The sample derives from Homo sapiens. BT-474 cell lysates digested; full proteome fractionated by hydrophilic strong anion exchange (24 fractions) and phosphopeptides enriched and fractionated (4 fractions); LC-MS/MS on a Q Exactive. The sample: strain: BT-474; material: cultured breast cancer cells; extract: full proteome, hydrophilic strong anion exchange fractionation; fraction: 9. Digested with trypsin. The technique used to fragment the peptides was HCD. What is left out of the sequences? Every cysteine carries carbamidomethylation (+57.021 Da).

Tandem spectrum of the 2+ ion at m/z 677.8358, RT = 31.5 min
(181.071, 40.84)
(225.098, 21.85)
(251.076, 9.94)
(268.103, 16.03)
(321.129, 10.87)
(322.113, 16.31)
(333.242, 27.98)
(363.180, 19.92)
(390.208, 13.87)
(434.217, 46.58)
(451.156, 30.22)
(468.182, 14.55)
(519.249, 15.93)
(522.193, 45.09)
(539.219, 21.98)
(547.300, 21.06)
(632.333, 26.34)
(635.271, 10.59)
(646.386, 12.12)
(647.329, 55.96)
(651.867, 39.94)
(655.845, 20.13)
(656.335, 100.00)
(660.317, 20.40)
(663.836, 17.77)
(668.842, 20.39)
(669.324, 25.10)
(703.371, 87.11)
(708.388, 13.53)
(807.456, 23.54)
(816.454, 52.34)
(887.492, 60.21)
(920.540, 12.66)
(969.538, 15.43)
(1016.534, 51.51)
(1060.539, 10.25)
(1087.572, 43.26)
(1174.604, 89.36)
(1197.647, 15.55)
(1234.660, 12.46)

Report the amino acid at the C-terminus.
Arginine, R.

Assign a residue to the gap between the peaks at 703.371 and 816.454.
The interval measures 113.083 and matches leucine or isoleucine (L/I), residue mass 113.084.

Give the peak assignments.
1174.604 is y11, 703.371 is y6, 887.492 is y8, 816.454 is y7, 1016.534 is y9, 1087.572 is y10, 181.071 is b1, 632.333 is y5, 669.324 is precursor-NH3++, 539.219 is b5, 268.103 is b2, 519.249 is y4, 468.182 is b4, 390.208 is y3, 321.129 is b3-H2O

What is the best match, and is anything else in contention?
[Carbamyl]-HSAEAIALEQSR
Reliability: 99%
Competing matches: none found

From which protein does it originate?
Histone-lysine N-methyltransferase EHMT2 (EHMT2, Q96KQ7), residues 1177 to 1188.

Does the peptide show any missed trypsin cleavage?
The peptide contains none.

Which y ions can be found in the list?
y3, y4, y5, y6, y7, y8, y9, y10 and y11.

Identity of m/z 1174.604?
Peak at m/z 1174.604, assigned y11: the last 11 residues (SAEAIALEQSR), charge 1+.